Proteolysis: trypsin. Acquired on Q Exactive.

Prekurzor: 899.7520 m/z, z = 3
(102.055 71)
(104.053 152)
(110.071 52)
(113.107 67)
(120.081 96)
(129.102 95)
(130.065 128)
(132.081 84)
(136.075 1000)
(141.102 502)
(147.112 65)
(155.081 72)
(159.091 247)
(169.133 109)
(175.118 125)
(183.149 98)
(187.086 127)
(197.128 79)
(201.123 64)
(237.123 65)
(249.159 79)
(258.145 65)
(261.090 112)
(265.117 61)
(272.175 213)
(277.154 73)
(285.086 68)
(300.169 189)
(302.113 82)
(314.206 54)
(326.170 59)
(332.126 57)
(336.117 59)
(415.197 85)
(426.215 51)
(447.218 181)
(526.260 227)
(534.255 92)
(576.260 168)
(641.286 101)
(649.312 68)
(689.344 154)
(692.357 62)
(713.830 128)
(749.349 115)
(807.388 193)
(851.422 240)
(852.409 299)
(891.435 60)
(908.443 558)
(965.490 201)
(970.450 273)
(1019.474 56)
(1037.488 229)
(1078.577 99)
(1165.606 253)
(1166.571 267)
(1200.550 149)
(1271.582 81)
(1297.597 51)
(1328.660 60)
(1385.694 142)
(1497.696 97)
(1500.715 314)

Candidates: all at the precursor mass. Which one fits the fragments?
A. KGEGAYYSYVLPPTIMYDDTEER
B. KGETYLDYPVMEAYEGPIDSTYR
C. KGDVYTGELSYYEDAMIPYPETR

B fits best.

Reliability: 0.99
Marked peaks: 102.055 [immonium E]; 104.053 [immonium M]; 136.075 [immonium Y]; 155.081 [int. GP]; 169.133 [int. PV-CO]; 175.118 [y1]; 197.128 [int. PV]; 237.123 [int. TY-CO]; 249.159 [int. YL-CO]; 261.090 [int. ME]; 265.117 [int. TY]; 277.154 [int. YL]; 326.170 [int. PID]; 332.126 [int. MEA]; 426.215 [y7²⁺]; 526.260 [y4]; 534.255 [b9²⁺]; 641.286 [y5]; 649.312 [b11²⁺]; 692.357 [b6]; 713.830 [b12²⁺]; 749.349 [b13²⁺]; 807.388 [b7]; 851.422 [y7]; 908.443 [y8]; 970.450 [b8]; 1019.474 [y9-H2O]; 1037.488 [y9]; 1166.571 [b10]; 1200.550 [y10]; 1271.582 [y11]; 1497.696 [b13]
Further peaks fit a co-eluting peptide: LWDGYSLLYIEGNEK/2 at m/z 900.45, with 147.112 [y1]; 300.169 [b2]; 415.197 [b3]; 447.218 [y4]; 576.260 [y5]; 689.344 [y6]; 852.409 [y7]; 965.490 [y8]; 1078.577 [y9]; 1165.606 [y10]; 1385.694 [y12]; 1500.715 [y13]